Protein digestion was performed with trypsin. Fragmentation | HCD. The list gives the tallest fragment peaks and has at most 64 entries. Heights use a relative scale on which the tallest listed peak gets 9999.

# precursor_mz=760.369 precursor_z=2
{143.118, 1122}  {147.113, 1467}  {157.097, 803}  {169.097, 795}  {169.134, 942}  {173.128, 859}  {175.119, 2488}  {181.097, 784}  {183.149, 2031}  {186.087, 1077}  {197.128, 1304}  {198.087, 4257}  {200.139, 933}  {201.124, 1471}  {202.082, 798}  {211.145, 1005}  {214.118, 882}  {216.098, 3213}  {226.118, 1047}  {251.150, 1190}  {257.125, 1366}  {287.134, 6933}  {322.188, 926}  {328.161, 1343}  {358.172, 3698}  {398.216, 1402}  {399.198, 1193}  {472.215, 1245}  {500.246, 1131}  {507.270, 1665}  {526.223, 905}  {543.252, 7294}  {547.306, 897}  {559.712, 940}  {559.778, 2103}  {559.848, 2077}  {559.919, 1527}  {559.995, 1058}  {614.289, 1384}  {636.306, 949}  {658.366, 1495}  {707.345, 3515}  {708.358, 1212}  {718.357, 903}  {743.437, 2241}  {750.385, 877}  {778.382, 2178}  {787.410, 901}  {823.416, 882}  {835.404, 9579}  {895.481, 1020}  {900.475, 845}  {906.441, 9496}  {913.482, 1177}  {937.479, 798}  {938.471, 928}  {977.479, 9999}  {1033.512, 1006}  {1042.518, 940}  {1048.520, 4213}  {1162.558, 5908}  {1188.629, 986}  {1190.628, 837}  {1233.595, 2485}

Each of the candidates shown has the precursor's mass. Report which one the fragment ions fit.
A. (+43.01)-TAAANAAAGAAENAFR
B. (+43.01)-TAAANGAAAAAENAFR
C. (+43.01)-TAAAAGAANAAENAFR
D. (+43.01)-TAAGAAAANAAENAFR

A, i.e. (+43.01)-TAAANAAAGAAENAFR. Matched b and y ion counts: 18 for A, 13 for B, 11 for C and 9 for D.

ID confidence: 0.99
Fragment assignments: 175.119 = y1, 186.087 = int. AN, 198.087 = b2-H2O, 214.118 = int. AAA, 216.098 = b2, 257.125 = int. AAN, 287.134 = b3, 322.188 = y2, 328.161 = int. AAAN, 358.172 = b4, 472.215 = b5, 507.270 = y4, 526.223 = b6-NH3, 543.252 = b6, 614.289 = b7, 636.306 = y5, 707.345 = y6, 778.382 = y7, 835.404 = y8, 906.441 = y9, 977.479 = y10, 1048.520 = y11, 1162.558 = y12, 1233.595 = y13